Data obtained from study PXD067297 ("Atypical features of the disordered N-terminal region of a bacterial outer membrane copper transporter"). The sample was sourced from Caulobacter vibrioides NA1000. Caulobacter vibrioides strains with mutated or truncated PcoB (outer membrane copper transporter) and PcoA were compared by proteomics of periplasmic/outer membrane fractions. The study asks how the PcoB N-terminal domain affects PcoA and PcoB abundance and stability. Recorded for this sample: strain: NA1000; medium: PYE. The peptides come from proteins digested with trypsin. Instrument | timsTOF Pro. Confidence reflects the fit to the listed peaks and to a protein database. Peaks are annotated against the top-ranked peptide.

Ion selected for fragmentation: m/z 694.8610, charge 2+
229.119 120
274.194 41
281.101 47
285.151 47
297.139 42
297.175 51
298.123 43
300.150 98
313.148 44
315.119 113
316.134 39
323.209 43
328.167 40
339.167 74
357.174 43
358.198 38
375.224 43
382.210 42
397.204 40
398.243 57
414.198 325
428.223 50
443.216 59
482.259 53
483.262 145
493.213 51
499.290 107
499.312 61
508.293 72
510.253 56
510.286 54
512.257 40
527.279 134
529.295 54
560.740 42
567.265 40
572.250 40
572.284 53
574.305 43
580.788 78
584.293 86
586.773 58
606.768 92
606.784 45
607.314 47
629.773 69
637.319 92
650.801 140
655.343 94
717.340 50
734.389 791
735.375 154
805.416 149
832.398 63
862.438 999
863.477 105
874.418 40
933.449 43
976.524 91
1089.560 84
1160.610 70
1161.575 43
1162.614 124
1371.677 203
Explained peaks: 508.293 is y4+, 637.319 is y5+ +Q(deam), 734.389 is y6+ +P, 805.416 is y7+ +A, 862.438 is y8+ +G, 1089.560 is y10+ +NI, 1160.610 is y11+ +A, 229.119 is b2+ +VE, 300.150 is b3+ +A, 414.198 is b4+ +N, 527.279 is b5+ +I, 584.293 is b6+ +G, 655.343 is b7+ +A, 572.284 is y11-NH3++, 510.253 is b5-NH3+, 735.375 is b8-NH3+, 397.204 is internal APQ(deam)V
Best candidate: VEANIGAPQ(deam)VAYR - high, 90%
Mods: deamidation on Q9
Calculated monoisotopic mass: 1387.7096 Da
Error: -1.5 ppm
Explained intensity: 53%
Backbone bonds with an ion: 8 of 12
Protein: Elongation factor G (fusA, B8H414)
Protein positions: 472-484
Species: Caulobacter vibrioides
Precursor neutral mass: 1387.707 Da
Residues the ladder does not order: V1-E2, V10-R13